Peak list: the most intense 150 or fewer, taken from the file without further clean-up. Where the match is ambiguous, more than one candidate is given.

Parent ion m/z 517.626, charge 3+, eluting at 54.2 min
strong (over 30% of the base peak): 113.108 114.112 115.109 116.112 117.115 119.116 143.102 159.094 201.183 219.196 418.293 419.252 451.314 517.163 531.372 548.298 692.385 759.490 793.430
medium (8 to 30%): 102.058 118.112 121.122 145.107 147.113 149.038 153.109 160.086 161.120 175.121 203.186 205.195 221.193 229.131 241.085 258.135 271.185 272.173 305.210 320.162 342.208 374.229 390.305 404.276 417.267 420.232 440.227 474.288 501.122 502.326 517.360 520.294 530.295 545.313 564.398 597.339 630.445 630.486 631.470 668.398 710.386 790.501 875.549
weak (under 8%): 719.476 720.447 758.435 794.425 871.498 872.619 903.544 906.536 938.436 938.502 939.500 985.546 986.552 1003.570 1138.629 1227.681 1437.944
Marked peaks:
y1: 175.121
y3: 474.288
y4: 545.313
y5: 692.385
y6: 793.430
y7: 906.536
y8: 1003.570
b1: 419.252
b2: 548.298
b4: 758.435
y3-NH3^2: 229.131
y8-H2O: 985.546
b2-H2O: 530.295
a2: 520.294
int(TFA): 320.162
immonium W: 159.094
whole tag: 305.210
tag reporter: 113.108
tag reporter: 114.112
tag reporter: 115.109
tag reporter: 116.112
tag reporter: 117.115
tag reporter: 118.112
tag reporter: 119.116
tag reporter: 121.122
y8-H2O M+1: 986.552
Match: (itraq8)-NEPLTFAWLR
How sure: 99%
Next best: none
PTMs: an iTRAQ 8-plex tag on the N-terminus
Calculated monoisotopic mass: 1549.8560 Da
Explained intensity: 42%
Bond coverage: 8 of 9
Protein: ATP-dependent RNA helicase SUPV3L1, mitochondrial (SUPV3L1, Q8IYB8)
Residues: 600-609
Organism: Homo sapiens
Observed mass: 1549.856 Da
Residues the ladder does not order: W8-L9

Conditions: Species of origin: Homo sapiens. The proteins were cleaved with trypsin. Instrument: TripleTOF 5600.